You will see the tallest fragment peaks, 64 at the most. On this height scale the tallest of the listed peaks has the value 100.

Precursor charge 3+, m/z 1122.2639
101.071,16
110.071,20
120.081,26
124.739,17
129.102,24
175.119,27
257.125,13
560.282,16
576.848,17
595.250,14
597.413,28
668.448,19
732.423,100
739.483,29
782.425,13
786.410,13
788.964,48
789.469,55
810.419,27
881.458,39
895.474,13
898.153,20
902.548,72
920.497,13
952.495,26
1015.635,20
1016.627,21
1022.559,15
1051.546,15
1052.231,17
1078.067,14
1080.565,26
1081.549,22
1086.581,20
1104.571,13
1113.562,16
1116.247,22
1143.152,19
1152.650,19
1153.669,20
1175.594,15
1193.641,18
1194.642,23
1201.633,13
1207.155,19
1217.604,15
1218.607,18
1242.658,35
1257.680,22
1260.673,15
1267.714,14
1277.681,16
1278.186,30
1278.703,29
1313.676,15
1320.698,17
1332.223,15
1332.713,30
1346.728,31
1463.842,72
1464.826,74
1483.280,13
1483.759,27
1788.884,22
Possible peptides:
#1 VLTMDLHAAQIQ[Deamidated]GFFDIPVDHLYAAPVLIR	toss-up, 55%
#2 anything else	toss-up, 45%
Observed mass: 3363.770 Da
What each peak is:
175.119	y1
597.413	y5
668.448	y6
739.483	y7
902.548	y8
1015.635	y9
576.848	y10^2
1267.714	y11
1463.842	y13
732.423	y13^2
788.964	y14^2
1086.581	y19^2
1207.155	y21^2
1242.658	y22^2
1278.186	y23^2
1346.728	y24^2
1051.546	y28^3
560.282	b5
810.419	b7
881.458	b8
952.495	b9
1080.565	b10
1193.641	b11
1788.884	b16
1175.594	b21^2
1313.676	b23^2
1078.067	y19-NH3^2
782.425	a7
1116.247	precursor-H2O^3
101.071	imm Q
110.071	imm H
120.081	imm F
789.469	y14^2 iso1
1194.642	b11 iso1

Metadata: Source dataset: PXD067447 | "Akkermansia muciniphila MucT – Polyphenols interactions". The origin of the sample is Akkermansia muciniphila ATCC BAA-835. Sample details: strain: MucT (ATCC BAA-835); material: cells; medium: basal medium; treatment: vehicle control; time: 12 h. Enzyme: trypsin. Mass spectrometer: Orbitrap Exploris 480. Fragmentation method: HCD.